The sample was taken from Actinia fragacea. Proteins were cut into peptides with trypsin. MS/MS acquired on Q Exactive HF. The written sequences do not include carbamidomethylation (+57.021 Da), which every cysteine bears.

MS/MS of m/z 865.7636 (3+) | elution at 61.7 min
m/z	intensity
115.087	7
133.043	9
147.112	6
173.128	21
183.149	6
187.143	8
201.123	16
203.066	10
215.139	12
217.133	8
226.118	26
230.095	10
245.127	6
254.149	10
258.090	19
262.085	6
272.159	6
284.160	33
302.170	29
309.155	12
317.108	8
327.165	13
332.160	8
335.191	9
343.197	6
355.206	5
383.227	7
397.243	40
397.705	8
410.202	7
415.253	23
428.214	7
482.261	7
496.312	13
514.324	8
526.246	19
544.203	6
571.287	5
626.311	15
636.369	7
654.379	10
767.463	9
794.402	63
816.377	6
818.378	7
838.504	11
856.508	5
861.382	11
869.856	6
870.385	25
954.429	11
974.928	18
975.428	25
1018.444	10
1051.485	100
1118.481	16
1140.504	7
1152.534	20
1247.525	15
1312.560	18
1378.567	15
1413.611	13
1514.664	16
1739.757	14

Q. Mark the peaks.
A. y1 +K = 147.11, y3 +ST = 335.19, y4 +F = 482.26, y6 +GS = 626.31, y8 +PA = 794.40, y8^2 = 397.71, y9 +C = 954.43, y10 +P = 1051.49, y10^2 = 526.25, y11 +T = 1152.53, y12 +C = 1312.56, y13 +T = 1413.61, y14 +T = 1514.66, y16 +PQ = 1739.76, y16^2 = 870.39, b2 +SI = 201.12, b3 +T = 302.17, b4 +L = 415.25, b5 +V = 514.32, b9 = 856.51, y16-H2O^2 = 861.38, b3-H2O = 284.16, b4-H2O = 397.24, b5-H2O = 496.31, b7-H2O = 654.38, b8-H2O = 767.46, b9-H2O = 838.50, a2 = 173.13, int IT-CO = 187.14, int IT = 215.14, int PQ = 226.12, int PC-CO = 230.10, int GTL-H2O = 254.15, int PC = 258.09, int TC = 262.09, int GTL = 272.16, int PQT-H2O = 309.16, int PQT = 327.17, int GTLA = 343.20, int TLAP = 383.23, int PQTT = 428.21, imm. C(cam) = 133.04

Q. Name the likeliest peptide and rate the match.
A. SITLVGTLAPQTTCTPCPAGSFSTK
Confidence in the match: 99%

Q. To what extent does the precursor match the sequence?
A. Using the theoretical m/z of 865.7646, one obtains an error of -1.2 ppm.